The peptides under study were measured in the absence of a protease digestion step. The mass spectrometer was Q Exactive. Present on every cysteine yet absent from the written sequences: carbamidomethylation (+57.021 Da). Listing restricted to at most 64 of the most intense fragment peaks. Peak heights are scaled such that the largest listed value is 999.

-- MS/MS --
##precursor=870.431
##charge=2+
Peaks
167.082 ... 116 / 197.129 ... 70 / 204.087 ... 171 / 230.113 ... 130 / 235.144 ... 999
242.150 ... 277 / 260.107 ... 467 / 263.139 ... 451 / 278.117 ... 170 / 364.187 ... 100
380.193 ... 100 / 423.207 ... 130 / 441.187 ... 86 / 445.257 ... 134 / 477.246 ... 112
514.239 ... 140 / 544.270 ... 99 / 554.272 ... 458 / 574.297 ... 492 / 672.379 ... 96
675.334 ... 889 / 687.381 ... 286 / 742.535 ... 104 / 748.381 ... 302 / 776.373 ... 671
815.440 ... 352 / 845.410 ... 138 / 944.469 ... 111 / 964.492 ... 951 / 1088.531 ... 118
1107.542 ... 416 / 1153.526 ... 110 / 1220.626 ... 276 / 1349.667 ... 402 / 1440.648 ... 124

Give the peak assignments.
278.117 (y2 +QM) | 964.492 (y8) | 263.139 (b2 +YV) | 364.187 (b3 +T) | 776.373 (b6 +QFH) | 1107.542 (b9 +PPH) | 554.272 (b9²⁺) | 1220.626 (b10 +I) | 1349.667 (b11 +E) | 675.334 (b11²⁺) | 260.107 (y2-H2O) | 235.144 (a2) | 748.381 (a6) | 230.113 (internal TQ) | 242.150 (internal IQ) | 380.193 (internal HIE) | 445.257 (internal PPHI) | 477.246 (internal PHIE) | 514.239 (internal TQFH) | 574.297 (internal PPHIE) | 687.381 (internal PPHIEI)

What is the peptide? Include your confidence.
- YVTQFHPPHIEIQM [almost certain]

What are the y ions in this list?
y2 and y8.

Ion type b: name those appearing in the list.
b2, b3, b6, b9, b10 and b11.